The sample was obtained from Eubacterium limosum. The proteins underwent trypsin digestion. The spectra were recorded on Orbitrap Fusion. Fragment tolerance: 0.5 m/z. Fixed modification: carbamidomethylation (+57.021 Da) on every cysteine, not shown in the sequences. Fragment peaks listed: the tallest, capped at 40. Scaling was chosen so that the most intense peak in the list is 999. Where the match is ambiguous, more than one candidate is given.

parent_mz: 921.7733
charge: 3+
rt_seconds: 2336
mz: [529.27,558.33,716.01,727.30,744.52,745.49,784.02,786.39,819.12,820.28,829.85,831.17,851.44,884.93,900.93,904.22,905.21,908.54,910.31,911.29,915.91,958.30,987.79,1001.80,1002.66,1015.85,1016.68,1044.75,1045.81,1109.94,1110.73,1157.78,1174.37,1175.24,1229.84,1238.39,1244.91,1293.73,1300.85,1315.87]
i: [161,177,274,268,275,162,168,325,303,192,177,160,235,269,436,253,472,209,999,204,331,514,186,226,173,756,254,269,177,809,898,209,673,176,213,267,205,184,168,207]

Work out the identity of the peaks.
558.33 -> y5 | 744.52 -> y7 | 1044.75 -> y9 | 1157.78 -> y10 | 1315.87 -> y12 | 727.30 -> y13++ | 819.12 -> y15++ | 884.93 -> y16++ | 958.30 -> y17++ | 1015.85 -> y18++ | 1109.94 -> y20++ | 1174.37 -> y21++ | 1238.39 -> y22++ | 529.27 -> b4-NH3 | 1293.73 -> b11-H2O | 716.01 -> b12-H2O++ | 851.44 -> b15-H2O++ | 908.54 -> b16-H2O++ | 915.91 -> precursor-H2O+++ | 745.49 -> y7 13C | 1045.81 -> y9 13C

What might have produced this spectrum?
QCQEGMDFMAIHSALNWSVLNALK
Confidence in the match: 99%

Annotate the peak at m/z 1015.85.
m/z 1015.85 corresponds to y18++, i.e. the last 18 residues (DFMAIHSALNWSVLNALK), charge 2+.

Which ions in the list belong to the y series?
y5, y7, y9, y10, y12, y13, y15, y16, y17, y18, y20, y21 and y22.

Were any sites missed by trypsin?
Missed cleavages: none.